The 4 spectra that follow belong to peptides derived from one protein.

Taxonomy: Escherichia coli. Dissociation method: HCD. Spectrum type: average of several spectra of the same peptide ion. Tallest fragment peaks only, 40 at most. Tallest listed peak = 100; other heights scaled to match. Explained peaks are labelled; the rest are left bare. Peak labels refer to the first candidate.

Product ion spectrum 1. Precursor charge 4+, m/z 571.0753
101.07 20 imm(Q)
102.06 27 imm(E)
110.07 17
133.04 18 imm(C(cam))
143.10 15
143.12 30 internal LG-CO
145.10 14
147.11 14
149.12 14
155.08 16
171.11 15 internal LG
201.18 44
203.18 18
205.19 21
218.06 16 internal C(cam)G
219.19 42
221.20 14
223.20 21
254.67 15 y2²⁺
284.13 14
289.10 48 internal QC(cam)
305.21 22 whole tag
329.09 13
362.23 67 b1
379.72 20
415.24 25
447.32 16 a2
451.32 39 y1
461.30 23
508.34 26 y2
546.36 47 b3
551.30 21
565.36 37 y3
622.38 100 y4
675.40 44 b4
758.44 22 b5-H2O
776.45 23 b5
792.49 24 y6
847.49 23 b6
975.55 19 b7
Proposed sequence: (itraq8)-GIAETAQC(cam)GAILGIGGGK(itraq8)
How sure: 0.99

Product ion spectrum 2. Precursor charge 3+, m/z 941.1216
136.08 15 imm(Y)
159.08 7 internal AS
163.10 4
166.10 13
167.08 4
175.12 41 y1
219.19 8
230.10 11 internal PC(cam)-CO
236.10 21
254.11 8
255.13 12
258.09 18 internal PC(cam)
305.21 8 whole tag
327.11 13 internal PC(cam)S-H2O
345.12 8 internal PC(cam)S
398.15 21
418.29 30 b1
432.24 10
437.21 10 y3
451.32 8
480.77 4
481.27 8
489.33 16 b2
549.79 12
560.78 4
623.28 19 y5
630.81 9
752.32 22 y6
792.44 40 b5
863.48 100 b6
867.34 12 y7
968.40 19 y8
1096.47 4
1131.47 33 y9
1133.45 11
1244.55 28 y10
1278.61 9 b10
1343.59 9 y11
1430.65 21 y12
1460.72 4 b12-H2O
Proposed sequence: (itraq8)-IASTDAPC(cam)SALSVIYTDEGEFDR
How sure: 0.99

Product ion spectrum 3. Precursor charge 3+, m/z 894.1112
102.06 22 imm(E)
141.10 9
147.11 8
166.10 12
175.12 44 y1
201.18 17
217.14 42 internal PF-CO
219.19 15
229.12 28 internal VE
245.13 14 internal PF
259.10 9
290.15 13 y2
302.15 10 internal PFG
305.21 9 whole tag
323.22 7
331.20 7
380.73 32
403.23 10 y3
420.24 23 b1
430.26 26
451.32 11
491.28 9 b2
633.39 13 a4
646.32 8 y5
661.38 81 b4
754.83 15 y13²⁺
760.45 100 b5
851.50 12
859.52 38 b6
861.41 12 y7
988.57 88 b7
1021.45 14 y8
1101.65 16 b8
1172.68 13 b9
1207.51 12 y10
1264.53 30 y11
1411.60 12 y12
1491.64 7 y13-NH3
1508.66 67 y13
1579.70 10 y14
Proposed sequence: (itraq8)-DAGLVVEIAPFGGEC(cam)SQNEIDR
How sure: 0.99

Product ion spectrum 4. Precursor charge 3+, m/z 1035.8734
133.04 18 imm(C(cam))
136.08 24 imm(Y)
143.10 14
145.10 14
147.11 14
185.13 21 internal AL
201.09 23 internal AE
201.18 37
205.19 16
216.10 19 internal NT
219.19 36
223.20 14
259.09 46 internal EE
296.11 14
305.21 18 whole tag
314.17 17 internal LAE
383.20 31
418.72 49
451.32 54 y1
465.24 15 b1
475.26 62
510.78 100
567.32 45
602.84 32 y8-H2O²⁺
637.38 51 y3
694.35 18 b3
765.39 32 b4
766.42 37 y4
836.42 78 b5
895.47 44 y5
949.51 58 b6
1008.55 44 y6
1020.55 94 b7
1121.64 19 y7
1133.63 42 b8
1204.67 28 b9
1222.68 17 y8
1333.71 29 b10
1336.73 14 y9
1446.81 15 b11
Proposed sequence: (itraq8)-C(cam)TQAALALAELC(cam)YNTLLEEGEK(itraq8)
How sure: 0.99

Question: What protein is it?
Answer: Glycerol dehydrogenase (gldA, P0A9S5).

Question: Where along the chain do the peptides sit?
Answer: DAGLVVEIAPFGGECSQNEIDR (54-75), GIAETAQCGAILGIGGGK (78-95), IASTDAPCSALSVIYTDEGEFDR (117-139), CTQAALALAELCYNTLLEEGEK (195-216).

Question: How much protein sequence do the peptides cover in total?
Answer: That is 85 of 367 residues, so 23%.